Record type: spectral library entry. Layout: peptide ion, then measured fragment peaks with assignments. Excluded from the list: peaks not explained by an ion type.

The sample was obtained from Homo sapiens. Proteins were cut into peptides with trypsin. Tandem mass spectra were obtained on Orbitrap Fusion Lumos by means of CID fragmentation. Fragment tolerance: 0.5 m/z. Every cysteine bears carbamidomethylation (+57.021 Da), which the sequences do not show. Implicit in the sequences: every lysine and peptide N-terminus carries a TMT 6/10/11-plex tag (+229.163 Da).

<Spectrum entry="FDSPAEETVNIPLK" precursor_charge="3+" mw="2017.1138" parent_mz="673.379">
<m_z>717.03 586.52 594.42 603.44 660.42 813.61 544.79 553.86 587.60 376.30 699.58 293.74 489.36 708.06 1005.54 814.52 1205.64 1432.76 1319.70</m_z>
<int>100 74 33 11 10 9 6 6 4 4 3 3 3 3 2 2 1 1 1</int>
<ann>"b11(2+)" "y3" "b9-H2O(2+)" "b9(2+)" "b10(2+)" "y5" "b8-H2O(2+)" "b8(2+)" "y3 iso1" "y1" "y4" "y3(2+)" "y2" "b11-H2O(2+)" "b7" "y5 iso1" "b9" "b11" "b10"</ann>
</Spectrum>
ID confidence: 99%

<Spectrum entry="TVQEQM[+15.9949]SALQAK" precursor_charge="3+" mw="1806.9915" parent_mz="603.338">
<m_z>717.36 376.32 447.35 617.80 575.42 481.96 377.30 448.33 688.51 525.60 402.32 516.35 558.40 1121.58 488.33 1049.60 1120.58 1032.56</m_z>
<int>100 69 47 43 39 28 15 15 15 15 15 10 8 8 8 7 7 6</int>
<ann>"b11(2+)" "y1" "y2" "b9(2+)" "y3" "b6(2+)" "y1 iso1" "y2 iso1" "y4" "b7(2+)" "a2" "b7-H2O(2+)" "b3" "y8" "y7-H2O(2+)" "b7" "b8" "b7-NH3"</ann>
</Spectrum>
ID confidence: 99%